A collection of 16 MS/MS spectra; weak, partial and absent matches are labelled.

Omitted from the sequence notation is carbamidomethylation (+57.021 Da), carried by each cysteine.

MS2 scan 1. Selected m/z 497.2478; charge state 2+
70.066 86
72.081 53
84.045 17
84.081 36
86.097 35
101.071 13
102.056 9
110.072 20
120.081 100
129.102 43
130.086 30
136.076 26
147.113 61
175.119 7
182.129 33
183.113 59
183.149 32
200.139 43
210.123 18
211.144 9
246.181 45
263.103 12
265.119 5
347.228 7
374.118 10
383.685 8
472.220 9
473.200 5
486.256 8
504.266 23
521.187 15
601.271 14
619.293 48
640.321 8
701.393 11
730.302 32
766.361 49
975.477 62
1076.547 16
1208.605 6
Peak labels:
m/z 147.113: y1 +K
m/z 246.181: y2 +V
m/z 504.266: y4 +EE
m/z 619.293: y5 +D
m/z 766.361: y6 +F
m/z 383.685: y6²⁺
m/z 129.102: y1-H2O
m/z 130.086: y1-NH3
m/z 486.256: y4-H2O
m/z 210.123: b2-H2O
m/z 472.220: b4-H2O
m/z 473.200: b4-NH3
m/z 730.302: b6-H2O
m/z 101.071: a1
m/z 200.139: a2
m/z 263.103: FD internal
m/z 374.118: DEE internal
m/z 521.187: FDEE internal
m/z 72.081: imm V
m/z 84.045: imm E-H2O
m/z 84.081: imm K-NH3
m/z 102.056: imm E
m/z 120.081: imm F
Sequences that fit:
1) QVFDEEVK, 0.95
Modifications: none
Order not shown by the fragments: Q1-V2

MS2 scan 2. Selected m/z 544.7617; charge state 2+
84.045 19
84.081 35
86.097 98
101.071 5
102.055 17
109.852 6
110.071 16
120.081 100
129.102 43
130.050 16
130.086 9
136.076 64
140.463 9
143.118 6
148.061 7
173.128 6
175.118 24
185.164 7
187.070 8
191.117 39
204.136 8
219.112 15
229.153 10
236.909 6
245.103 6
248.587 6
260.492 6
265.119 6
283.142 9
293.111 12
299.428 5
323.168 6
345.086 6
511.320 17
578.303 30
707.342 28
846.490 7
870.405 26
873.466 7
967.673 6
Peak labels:
m/z 175.118: y1 +R
m/z 578.303: y4 +FQQ
m/z 707.342: y5 +E
m/z 870.405: y6 +Y
m/z 219.112: b2 +AF
m/z 191.117: a2
m/z 265.119: YE-CO internal
m/z 293.111: YE internal
m/z 84.045: imm E-H2O
m/z 101.071: imm Q
m/z 102.055: imm E
m/z 120.081: imm F
m/z 136.076: imm Y
Sequences that fit:
1) AFYEFQQR, 0.70

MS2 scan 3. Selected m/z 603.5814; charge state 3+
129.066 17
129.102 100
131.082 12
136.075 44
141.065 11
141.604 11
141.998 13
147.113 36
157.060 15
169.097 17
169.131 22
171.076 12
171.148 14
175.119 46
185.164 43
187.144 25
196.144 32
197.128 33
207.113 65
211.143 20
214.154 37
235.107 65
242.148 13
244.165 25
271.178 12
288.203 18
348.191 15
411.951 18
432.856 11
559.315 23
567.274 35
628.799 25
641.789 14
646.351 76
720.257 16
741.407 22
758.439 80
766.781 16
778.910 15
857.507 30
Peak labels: no assignments
Sequences that fit: no reliable match

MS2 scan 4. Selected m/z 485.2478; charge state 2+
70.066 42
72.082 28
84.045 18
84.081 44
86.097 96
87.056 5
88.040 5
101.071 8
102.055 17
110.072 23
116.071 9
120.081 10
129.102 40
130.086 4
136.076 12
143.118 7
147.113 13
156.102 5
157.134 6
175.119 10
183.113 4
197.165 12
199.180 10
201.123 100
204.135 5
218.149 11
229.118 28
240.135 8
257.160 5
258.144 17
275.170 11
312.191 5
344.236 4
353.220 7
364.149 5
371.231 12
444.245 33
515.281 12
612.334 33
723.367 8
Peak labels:
m/z 147.113: y1 +K
m/z 218.149: y2 +A
m/z 444.245: y4 +PE
m/z 515.281: y5 +A
m/z 258.144: y5²⁺
m/z 612.334: y6 +P
m/z 229.118: b2 +DI
m/z 129.102: y1-H2O
m/z 130.086: y1-NH3
m/z 723.367: y7-H2O
m/z 88.040: a1
m/z 201.123: a2
m/z 70.066: imm P
m/z 84.045: imm E-H2O
m/z 84.081: imm K-NH3
m/z 86.097: imm L/I
m/z 102.055: imm E
Sequences that fit:
1) DIEPAPEAK, 0.95
Modifications: none
Order not shown by the fragments: D1-I2, P6-E7

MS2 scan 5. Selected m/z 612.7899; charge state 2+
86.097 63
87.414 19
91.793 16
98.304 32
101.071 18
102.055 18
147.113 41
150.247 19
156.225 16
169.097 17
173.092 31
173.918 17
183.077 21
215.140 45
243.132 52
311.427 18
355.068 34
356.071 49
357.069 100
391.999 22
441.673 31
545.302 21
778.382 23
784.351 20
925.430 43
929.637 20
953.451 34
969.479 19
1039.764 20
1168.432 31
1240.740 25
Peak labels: no assignments
Sequences that fit: no confident match

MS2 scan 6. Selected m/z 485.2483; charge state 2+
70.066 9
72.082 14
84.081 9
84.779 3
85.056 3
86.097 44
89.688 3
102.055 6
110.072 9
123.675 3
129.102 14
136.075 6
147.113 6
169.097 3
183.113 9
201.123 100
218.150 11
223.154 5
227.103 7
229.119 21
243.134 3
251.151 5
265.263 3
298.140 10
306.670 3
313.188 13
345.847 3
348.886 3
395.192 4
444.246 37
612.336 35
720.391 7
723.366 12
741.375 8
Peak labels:
m/z 147.113: y1 +K
m/z 218.150: y2 +A
m/z 444.246: y4 +PE
m/z 612.336: y6 +PA
m/z 306.670: y6²⁺
m/z 741.375: y7 +E
m/z 229.119: b2 +DI
m/z 129.102: y1-H2O
m/z 723.366: y7-H2O
m/z 201.123: a2
m/z 169.097: PA internal
m/z 227.103: EP internal
m/z 243.134: IE internal
m/z 298.140: EPA internal
m/z 395.192: EPAP internal
m/z 70.066: imm P
m/z 84.081: imm K-NH3
m/z 86.097: imm L/I
m/z 102.055: imm E
Sequences that fit:
1) DIEPAPEAK, 0.85
Modifications: none
Order not shown by the fragments: D1-I2, P4-A5, P6-E7

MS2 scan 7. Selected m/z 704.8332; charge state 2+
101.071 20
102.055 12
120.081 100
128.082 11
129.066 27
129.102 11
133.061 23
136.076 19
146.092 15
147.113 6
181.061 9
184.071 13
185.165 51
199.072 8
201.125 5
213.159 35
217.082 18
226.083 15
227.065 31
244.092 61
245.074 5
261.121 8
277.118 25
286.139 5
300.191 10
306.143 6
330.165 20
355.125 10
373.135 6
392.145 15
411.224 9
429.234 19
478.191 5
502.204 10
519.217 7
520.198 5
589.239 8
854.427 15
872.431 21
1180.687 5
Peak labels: no assignments
Sequences that fit: unidentified

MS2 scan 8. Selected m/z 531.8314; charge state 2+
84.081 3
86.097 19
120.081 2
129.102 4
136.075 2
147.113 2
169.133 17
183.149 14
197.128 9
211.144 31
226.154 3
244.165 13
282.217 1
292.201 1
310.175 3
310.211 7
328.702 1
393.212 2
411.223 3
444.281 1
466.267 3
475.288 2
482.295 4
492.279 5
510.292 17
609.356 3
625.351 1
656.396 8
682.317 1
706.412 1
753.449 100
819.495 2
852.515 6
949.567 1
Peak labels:
m/z 147.113: y1 +K
m/z 753.449: y6
m/z 482.295: y8²⁺ +PL
m/z 197.128: b2 +VP
m/z 310.211: b3 +L
m/z 129.102: y1-H2O
m/z 292.201: b3-H2O
m/z 169.133: a2
m/z 282.217: a3
m/z 183.149: PL-CO internal
m/z 211.144: PL internal
m/z 393.212: TKY internal
m/z 444.281: LTTK internal
m/z 84.081: imm K-NH3
m/z 86.097: imm L/I
m/z 136.075: imm Y
Sequences that fit:
1) VPLTTKYLK, 0.25

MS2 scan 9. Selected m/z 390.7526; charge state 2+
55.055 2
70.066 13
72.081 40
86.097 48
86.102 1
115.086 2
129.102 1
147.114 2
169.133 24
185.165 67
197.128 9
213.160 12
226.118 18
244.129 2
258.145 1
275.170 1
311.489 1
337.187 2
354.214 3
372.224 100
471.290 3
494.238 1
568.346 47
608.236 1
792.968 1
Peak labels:
m/z 147.114: y1 +K
m/z 275.170: y2 +Q
m/z 372.224: y3 +P
m/z 471.290: y4 +V
m/z 568.346: y5 +P
m/z 213.160: b2 +VL
m/z 129.102: y1-H2O
m/z 258.145: y2-NH3
m/z 354.214: y3-H2O
m/z 185.165: a2
m/z 169.133: PV-CO internal
m/z 197.128: PV internal
m/z 226.118: PQ internal
m/z 70.066: imm P
m/z 72.081: imm V
m/z 86.097: imm L/I
Sequences that fit:
1) VLPVPQK, 0.85
Modifications: none
From protein: Beta-casein (CSN2, P02666)
Taxon: Bos taurus
Order not shown by the fragments: V1-L2

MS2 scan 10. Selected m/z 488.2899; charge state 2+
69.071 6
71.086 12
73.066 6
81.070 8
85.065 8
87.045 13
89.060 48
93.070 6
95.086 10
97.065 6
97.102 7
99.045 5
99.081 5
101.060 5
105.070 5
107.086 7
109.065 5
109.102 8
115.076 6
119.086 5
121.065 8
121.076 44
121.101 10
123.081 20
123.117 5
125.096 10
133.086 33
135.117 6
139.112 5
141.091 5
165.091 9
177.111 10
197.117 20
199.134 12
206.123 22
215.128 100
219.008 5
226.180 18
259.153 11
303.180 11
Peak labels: no assignments
Sequences that fit: no reliable match

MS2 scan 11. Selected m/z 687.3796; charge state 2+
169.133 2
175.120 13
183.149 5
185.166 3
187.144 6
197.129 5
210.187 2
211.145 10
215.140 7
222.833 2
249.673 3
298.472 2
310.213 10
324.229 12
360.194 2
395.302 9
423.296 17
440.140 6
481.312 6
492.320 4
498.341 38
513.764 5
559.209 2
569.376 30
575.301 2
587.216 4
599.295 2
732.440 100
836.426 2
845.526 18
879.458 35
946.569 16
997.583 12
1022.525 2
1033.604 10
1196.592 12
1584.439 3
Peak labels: no assignments
Sequences that fit: none found

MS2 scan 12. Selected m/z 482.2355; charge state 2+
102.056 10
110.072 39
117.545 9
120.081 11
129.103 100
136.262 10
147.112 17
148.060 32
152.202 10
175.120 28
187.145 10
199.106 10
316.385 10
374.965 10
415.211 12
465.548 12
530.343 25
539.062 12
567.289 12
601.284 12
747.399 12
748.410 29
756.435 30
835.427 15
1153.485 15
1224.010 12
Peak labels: no assignments
Sequences that fit: no reliable match

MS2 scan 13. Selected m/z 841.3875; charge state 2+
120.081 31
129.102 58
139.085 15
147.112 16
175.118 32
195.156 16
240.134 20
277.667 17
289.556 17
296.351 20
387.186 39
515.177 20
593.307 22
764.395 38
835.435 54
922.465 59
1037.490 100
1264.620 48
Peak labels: no assignments
Sequences that fit: no reliable match

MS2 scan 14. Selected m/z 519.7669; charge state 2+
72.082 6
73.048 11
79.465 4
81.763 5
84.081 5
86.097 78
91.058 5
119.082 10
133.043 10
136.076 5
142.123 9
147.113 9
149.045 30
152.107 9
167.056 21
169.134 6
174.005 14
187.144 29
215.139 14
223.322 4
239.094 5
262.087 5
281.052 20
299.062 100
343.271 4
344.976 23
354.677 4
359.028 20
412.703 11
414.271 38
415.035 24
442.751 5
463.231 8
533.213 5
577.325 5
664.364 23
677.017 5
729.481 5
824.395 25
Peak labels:
m/z 147.113: y1 +K
m/z 414.271: y4 +PGI
m/z 664.364: y6 +SY
m/z 824.395: y7 +C
m/z 412.703: y7²⁺
m/z 463.231: y8²⁺ +T
m/z 215.139: b2 +LT
m/z 187.144: a2
m/z 84.081: imm K-NH3
m/z 86.097: imm L/I
m/z 133.043: imm C(cam)
m/z 136.076: imm Y
Sequences that fit:
1) LTCSYPGIK, 0.90
Modifications: only the fixed ones
From protein: Phosphoribulokinase, chloroplastic (At1g32060, P25697)
Taxon: Arabidopsis thaliana
Order not shown by the fragments: S4-Y5, P6-I8

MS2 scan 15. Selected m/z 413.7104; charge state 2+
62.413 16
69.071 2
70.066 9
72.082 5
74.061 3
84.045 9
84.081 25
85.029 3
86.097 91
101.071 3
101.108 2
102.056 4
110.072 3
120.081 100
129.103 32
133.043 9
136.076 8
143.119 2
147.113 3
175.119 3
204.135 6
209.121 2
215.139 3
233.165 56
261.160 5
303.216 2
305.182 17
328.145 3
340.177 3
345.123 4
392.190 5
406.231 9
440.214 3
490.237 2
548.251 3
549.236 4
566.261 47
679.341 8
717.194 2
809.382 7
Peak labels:
m/z 147.113: y1 +K
m/z 204.135: y2 +G
m/z 305.182: y3 +T
m/z 406.231: y4 +T
m/z 566.261: y5 +C
m/z 679.341: y6 +I
m/z 340.177: y6²⁺
m/z 261.160: b2 +FI
m/z 129.103: y1-H2O
m/z 548.251: y5-H2O
m/z 549.236: y5-NH3
m/z 233.165: a2
m/z 74.061: imm T
m/z 84.081: imm K-NH3
m/z 86.097: imm L/I
m/z 101.108: imm K
m/z 120.081: imm F
m/z 133.043: imm C(cam)
Sequences that fit:
1) FICTTGK, 0.98
Modifications: only the fixed ones
From protein: Green fluorescent protein (GFP, P42212)
Taxon: Aequorea victoria
Order not shown by the fragments: none

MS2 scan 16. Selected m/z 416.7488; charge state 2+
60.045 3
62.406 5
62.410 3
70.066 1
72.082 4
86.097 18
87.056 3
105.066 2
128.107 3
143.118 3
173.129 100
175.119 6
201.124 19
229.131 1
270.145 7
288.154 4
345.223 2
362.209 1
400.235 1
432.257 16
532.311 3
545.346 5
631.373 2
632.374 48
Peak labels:
m/z 175.119: y1 +R
m/z 345.223: y3 +VA
m/z 432.257: y4 +S
m/z 545.346: y5 +I
m/z 632.374: y6 +S
m/z 201.124: b2 +SI
m/z 288.154: b3 +S
m/z 229.131: y2-NH3
m/z 270.145: b3-H2O
m/z 60.045: a1
m/z 173.129: a2
m/z 72.082: imm V
m/z 86.097: imm L/I
Sequences that fit:
1) SISISVAR, 0.85
Modifications: none
From protein: Keratin, type II cytoskeletal 1 (KRT1, P04264)
Taxon: Homo sapiens
Order not shown by the fragments: S1-I2, V6-A7

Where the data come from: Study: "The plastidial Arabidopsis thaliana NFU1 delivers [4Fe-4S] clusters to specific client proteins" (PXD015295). Sample source (organism): Arabidopsis thaliana. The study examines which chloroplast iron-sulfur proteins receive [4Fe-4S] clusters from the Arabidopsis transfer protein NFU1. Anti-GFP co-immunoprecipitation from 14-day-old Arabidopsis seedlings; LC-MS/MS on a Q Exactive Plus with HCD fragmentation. Cleavage enzyme: trypsin. Where isotope peaks gave a fragment's charge, it was converted to its singly charged m/z.